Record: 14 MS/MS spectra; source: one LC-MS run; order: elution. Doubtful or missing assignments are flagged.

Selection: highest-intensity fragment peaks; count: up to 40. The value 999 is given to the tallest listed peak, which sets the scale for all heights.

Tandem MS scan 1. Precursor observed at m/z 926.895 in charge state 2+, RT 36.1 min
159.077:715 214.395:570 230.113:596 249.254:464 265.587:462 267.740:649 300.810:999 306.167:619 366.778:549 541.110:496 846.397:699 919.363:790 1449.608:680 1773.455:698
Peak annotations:
919.36: y7
1449.61: y12
159.08: b2
230.11: b3
Match: SAASSSDTQVSC(cam)DHC(cam)LK
ID confidence: 90%
Also possible: n/a
Elemental formula: C71H117N23O31S2; Theoretical neutral mass: 1851.7727 Da

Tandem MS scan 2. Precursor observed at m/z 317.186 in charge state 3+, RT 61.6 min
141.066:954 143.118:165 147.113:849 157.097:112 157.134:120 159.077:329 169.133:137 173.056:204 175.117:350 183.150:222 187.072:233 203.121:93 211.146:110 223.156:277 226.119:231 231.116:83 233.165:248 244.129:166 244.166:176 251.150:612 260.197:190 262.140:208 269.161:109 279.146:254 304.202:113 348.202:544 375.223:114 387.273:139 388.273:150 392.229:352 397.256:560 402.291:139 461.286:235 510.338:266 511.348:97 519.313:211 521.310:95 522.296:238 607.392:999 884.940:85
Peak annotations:
147.11: y1
260.20: y2
397.26: y3
510.34: y4
607.39: y5
304.20: y5(2+)
187.07: b2
159.08: a2
348.20: internal-PIH
461.29: internal-PIHL
Match: ADGVPIHLK
ID confidence: 99%
Also possible: n/a
Elemental formula: C43H72N12O12; Theoretical neutral mass: 948.5393 Da

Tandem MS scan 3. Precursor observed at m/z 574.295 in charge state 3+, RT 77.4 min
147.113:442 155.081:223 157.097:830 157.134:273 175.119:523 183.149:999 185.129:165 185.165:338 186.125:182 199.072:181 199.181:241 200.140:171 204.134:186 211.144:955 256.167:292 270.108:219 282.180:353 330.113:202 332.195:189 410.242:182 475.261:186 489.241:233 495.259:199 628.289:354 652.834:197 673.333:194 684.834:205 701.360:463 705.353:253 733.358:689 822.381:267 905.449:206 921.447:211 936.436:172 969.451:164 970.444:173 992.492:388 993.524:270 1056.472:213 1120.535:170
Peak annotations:
175.12: y1
822.38: y6
969.45: y7
1056.47: y8
628.29: y10(2+)
684.83: y11(2+)
733.36: y12(2+)
489.24: y12(3+)
157.10: b2
256.17: b3
905.45: y7-CH4SO
1120.54: y9-CH4SO
652.83: y11-CH4SO(2+)
701.36: y12-CH4SO(2+)
282.18: internal-PLA
410.24: internal-PLAQ
Match: GVVPLAQSFKENEM(ox)R
ID confidence: 99%
Also possible: n/a
Elemental formula: C74H121N21O24S; Theoretical neutral mass: 1719.8614 Da

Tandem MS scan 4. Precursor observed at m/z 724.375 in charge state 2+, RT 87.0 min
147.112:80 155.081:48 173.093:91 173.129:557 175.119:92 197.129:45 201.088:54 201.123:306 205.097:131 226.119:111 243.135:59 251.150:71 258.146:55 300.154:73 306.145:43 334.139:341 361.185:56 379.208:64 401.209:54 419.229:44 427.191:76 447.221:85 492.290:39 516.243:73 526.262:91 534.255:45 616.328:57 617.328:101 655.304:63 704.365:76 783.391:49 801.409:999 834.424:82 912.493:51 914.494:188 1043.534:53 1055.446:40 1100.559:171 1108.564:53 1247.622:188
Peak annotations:
147.11: y1
617.33: y7
704.37: y8
801.41: y9
401.21: y9(2+)
914.49: y10
1043.53: y11
1100.56: y12
1247.62: y13
201.12: b2
534.26: b5
258.15: y2-H2O
783.39: y9-H2O
516.24: b5-H2O
173.13: a2
205.10: internal-FG
243.14: internal-EL
300.15: internal-GEL
334.14: internal-FGE
427.19: internal-PSGGGA
447.22: internal-FGEL
Match: TVFGELPSGGGAVEK
ID confidence: 99%
Also possible: n/a
Elemental formula: C64H102N16O22; Theoretical neutral mass: 1446.7355 Da

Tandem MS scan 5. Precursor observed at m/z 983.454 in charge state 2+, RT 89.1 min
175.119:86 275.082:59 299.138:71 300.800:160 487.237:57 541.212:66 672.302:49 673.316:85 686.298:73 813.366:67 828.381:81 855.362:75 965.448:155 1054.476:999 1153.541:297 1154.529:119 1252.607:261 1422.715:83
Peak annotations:
175.12: y1
828.38: y6
1054.48: y8
1153.54: y9
1252.61: y10
1422.72: y12
813.37: b7
673.32: y5-H2O
299.14: a2
275.08: internal-NC(cam)
Match: YYGC(cam)GLVVPEHLENC(cam)R
ID confidence: 90%
Also possible: n/a
Elemental formula: C85H128N24O26S2; Theoretical neutral mass: 1964.8873 Da

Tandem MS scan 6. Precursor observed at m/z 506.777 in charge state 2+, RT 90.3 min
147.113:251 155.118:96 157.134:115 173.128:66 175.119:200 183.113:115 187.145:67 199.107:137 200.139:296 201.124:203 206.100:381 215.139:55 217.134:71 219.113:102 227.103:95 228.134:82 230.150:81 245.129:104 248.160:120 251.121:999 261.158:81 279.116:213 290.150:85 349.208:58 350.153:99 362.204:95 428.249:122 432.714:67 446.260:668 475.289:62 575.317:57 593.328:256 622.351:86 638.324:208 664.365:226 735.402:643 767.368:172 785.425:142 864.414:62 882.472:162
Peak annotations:
147.11: y1
261.16: y2
362.20: y3
475.29: y4
622.35: y5
785.43: y6
228.13: b2
200.14: a2
Match: NLYFLTNK
ID confidence: 99%
Also possible: n/a
Elemental formula: C48H73N11O13; Theoretical neutral mass: 1011.5389 Da
Probable co-eluting peptide: MFAAFPTTK, charge 2, m/z 507.26; its peaks: y2 248.16, b2 279.12, y3 349.21, b3 350.15, y4 446.26, y5 593.33, y6 664.37, y7 735.40, y8 882.47

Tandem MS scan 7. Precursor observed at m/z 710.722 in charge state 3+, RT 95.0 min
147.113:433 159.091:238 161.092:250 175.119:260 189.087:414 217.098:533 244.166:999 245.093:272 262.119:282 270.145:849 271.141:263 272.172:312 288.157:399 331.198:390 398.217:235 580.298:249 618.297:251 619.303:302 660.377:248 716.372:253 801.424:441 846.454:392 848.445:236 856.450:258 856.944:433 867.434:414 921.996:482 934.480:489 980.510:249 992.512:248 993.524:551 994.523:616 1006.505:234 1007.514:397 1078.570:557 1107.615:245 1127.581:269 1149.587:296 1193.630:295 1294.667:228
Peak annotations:
175.12: y1
272.17: y2
1193.63: y10
1294.67: y11
716.37: y12(2+)
801.42: y14(2+)
922.00: y16(2+)
189.09: b2
288.16: b3
856.45: y15-H2O(2+)
856.94: y15-NH3(2+)
270.15: b3-H2O
161.09: a2
Match: TSVIQGIHTDHDTLQLVPR
ID confidence: 90%
Also possible: n/a
Elemental formula: C92H152N28O30; Theoretical neutral mass: 2129.1229 Da

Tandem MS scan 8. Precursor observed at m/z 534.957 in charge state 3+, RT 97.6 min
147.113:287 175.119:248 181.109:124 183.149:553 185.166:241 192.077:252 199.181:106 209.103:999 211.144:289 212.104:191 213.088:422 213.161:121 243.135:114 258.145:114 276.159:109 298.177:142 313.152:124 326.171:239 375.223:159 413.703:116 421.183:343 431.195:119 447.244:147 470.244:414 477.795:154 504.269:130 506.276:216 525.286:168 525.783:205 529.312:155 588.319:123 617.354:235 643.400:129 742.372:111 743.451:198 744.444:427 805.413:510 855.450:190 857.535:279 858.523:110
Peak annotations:
147.11: y1
276.16: y2
375.22: y3
504.27: y4
617.35: y5
805.41: y7
588.32: b5
258.15: y2-H2O
470.24: b4-NH3
313.15: internal-PNT
431.20: internal-GMLE
Match: FKPNTPIGMLEVEK
ID confidence: 99%
Also possible: n/a
Elemental formula: C73H119N17O21S; Theoretical neutral mass: 1601.8487 Da

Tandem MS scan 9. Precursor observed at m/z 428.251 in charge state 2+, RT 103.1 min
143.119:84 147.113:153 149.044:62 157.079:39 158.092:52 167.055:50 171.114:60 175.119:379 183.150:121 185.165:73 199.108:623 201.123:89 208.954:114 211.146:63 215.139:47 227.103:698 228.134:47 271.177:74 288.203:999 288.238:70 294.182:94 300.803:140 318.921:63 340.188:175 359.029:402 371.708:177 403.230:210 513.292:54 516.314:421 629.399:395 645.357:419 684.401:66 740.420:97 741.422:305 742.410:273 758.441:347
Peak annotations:
175.12: y1
403.23: y3
516.31: y4
645.36: y5
742.41: y6
371.71: y6(2+)
211.15: b2
340.19: b3
158.09: y1-NH3
183.15: a2
Match: LPELVER
ID confidence: 80%
Also possible: PLEVELR (15%)

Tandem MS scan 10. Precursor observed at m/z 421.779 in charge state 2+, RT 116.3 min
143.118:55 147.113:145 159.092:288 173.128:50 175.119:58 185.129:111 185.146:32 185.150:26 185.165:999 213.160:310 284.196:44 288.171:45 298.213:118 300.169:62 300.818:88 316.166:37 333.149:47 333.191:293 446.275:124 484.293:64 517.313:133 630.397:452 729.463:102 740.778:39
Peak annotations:
147.11: y1
333.19: y2
446.28: y3
517.31: y4
630.40: y5
729.46: y6
213.16: b2
316.17: y2-NH3
185.17: a2
185.13: internal-LA
284.20: internal-VLA
298.21: internal-LAL
300.17: internal-LW
484.29: internal-LALW
159.09: imm W
Match: LVLALWK
ID confidence: 99%
Also possible: n/a
Elemental formula: C43H71N9O8; Theoretical neutral mass: 841.5426 Da

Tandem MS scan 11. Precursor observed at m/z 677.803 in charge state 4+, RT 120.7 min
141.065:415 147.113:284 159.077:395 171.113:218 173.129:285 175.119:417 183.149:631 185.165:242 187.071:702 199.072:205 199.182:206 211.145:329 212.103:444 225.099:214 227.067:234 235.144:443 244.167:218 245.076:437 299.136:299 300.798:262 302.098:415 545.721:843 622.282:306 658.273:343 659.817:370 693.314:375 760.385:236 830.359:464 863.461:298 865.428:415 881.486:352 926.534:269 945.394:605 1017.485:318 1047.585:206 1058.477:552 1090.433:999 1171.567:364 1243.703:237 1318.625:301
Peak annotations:
175.12: y1
658.27: y5
1090.43: y9
545.72: y9(2+)
245.08: b2
227.07: b2-H2O
Match: EDFPFLREDC(cam)VPLPYGDHGEC(cam)R
ID confidence: 60%
Also possible: n/a
Probable co-eluting peptide: ADDPNSIFLIDHAWTC(cam)R, charge 3, m/z 677.65; its peaks: b2 187.07, b3 302.10, y5 693.31, y7 945.39, y8 1058.48, y9 1171.57

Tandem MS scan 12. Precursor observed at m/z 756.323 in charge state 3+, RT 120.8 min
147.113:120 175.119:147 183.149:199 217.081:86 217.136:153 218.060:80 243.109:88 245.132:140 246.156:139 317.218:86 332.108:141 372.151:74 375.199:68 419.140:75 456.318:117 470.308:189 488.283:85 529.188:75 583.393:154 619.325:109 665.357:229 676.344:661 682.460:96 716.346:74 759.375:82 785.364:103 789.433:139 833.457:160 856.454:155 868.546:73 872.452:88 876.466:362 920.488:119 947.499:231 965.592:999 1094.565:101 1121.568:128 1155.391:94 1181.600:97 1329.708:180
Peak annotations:
175.12: y1
246.16: y2
375.20: y3
488.28: y4
619.33: y5
676.34: y6
789.43: y7
876.47: y8
947.50: y9
1094.57: y10
1181.60: y11
243.11: b2
372.15: b3
1155.39: b10-H2O
Match: NQESC(cam)GSC(cam)YSFASLGMLEAR
ID confidence: 99%
Also possible: n/a
Elemental formula: C92H143N27O34S3; Theoretical neutral mass: 2265.9453 Da

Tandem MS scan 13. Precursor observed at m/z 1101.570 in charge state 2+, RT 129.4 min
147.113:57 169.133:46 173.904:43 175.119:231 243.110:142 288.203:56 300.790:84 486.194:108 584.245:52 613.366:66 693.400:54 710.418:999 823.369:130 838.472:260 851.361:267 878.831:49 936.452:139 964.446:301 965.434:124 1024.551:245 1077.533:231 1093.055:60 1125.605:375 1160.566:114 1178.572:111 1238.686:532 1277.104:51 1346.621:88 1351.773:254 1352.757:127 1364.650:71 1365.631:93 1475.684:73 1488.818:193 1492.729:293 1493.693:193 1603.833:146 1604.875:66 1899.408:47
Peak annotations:
175.12: y1
288.20: y2
613.37: y5
710.42: y6
838.47: y7
1024.55: y8
1125.61: y9
1238.69: y10
1351.77: y11
1488.82: y12
243.11: b2
486.19: b4
851.36: b7
964.45: b8
1077.53: b9
1178.57: b10
1364.65: b11
1492.73: b12
693.40: y6-NH3
1160.57: b10-H2O
1475.68: b12-NH3
823.37: a7
936.45: a8
1093.06: precursor-NH3(2+)
Match: NQQDLDHILTWQPPEVIR
ID confidence: 99%
Also possible: n/a
Elemental formula: C98H152N28O30; Theoretical neutral mass: 2201.1229 Da

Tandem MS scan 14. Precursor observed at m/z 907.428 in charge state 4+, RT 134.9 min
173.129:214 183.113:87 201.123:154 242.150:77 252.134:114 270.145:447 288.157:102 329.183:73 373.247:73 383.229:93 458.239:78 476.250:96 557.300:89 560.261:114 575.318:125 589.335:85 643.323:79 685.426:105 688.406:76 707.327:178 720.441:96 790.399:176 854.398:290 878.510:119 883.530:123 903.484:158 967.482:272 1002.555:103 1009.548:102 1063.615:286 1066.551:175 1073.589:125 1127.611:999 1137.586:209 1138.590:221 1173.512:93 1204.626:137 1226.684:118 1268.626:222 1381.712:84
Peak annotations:
560.26: y4
707.33: y5
854.40: y6
967.48: y7
1066.55: y8
1137.59: y9
1268.63: y10
1381.71: y11
201.12: b2
288.16: b3
790.40: y6-CH4SO
903.48: y7-CH4SO
1002.56: y8-CH4SO
1073.59: y9-CH4SO
1204.63: y10-CH4SO
183.11: b2-H2O
270.15: b3-H2O
383.23: b4-H2O
173.13: a2
242.15: internal-IQ
1138.59: y9 isotope
Match: ISSIQATTAAGSGHPTSC(cam)C(cam)SAAEIMAVLFFHTM(ox)R
ID confidence: 90%
Also possible: n/a
Elemental formula: C153H244N44O50S4; Theoretical neutral mass: 3625.6786 Da
Probable co-eluting peptide: GISAFLVPM(ox)PTPGLTLGK, charge 2, m/z 908.01; its peaks: b4 329.18, b5 476.25, b6 589.34, y7 685.43, b7 688.41, y9 883.53, y11 1127.61, y12 1226.68

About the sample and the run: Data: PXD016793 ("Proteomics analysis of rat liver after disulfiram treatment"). Material from Rattus norvegicus was analysed. Sample conditions: strain: Sprague-Dawley; material: liver; treatment: disulfiram; dose: 100 mg/kg body weight; medium: standard diet; time: 12 weeks. Enzyme: trypsin. Mass spectrometer Q Exactive, fragmentation HCD.